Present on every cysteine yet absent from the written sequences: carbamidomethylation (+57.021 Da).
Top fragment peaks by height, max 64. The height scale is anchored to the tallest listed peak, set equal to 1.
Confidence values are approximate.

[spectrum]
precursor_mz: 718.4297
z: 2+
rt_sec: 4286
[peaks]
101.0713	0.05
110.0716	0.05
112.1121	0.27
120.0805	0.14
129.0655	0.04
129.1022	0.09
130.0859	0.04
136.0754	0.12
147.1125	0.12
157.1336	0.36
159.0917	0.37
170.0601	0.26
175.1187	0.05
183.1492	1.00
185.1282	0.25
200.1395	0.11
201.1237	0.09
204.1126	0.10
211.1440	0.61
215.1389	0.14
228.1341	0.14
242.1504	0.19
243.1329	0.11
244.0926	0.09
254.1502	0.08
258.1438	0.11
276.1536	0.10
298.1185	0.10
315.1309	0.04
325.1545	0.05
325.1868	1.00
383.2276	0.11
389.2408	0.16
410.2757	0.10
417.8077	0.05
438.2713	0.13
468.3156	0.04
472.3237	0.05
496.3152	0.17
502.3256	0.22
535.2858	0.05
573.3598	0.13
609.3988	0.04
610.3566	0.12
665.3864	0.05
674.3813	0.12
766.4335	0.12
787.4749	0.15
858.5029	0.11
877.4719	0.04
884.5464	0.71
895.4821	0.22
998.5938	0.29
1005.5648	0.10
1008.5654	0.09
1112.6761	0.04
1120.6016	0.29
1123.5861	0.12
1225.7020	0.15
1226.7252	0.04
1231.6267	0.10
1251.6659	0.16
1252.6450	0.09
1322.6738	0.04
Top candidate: (+26)-ALNLNPTLALIEK - moderate
Neutral mass: 1434.845 Da
Fragment annotation: y1-H2O+ = 129.1022 | y1-NH3+ = 130.0859 | y1+ = 147.1125 | internal LA-CO = 157.1336 | a2+ = 183.1492 | internal LA = 185.1282 | internal LN-CO = 200.1395 | b2+ = 211.1440 | internal TL = 215.1389 | internal LN = 228.1341 | internal IE = 243.1329 | y2-H2O+ = 258.1438 | y2+ = 276.1536 | b3+ = 325.1868 | internal PTLA = 383.2276 | y3+ = 389.2408 | a4+ = 410.2757 | b4+ = 438.2713 | internal PTLAL = 496.3152 | y4+ = 502.3256 | b5-NH3+ = 535.2858 | y5+ = 573.3598 | internal PTLALI = 609.3988 | y8+ = 884.5464 | y9+ = 998.5938 | y11+ = 1225.7020

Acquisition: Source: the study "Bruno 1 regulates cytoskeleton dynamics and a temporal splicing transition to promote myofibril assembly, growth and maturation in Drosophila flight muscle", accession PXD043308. Biological source: Drosophila melanogaster. Conditions of this sample: material: flight muscle. Cleaved with trypsin. The mass spectrometer used was Q Exactive HF, with HCD as the fragmentation method.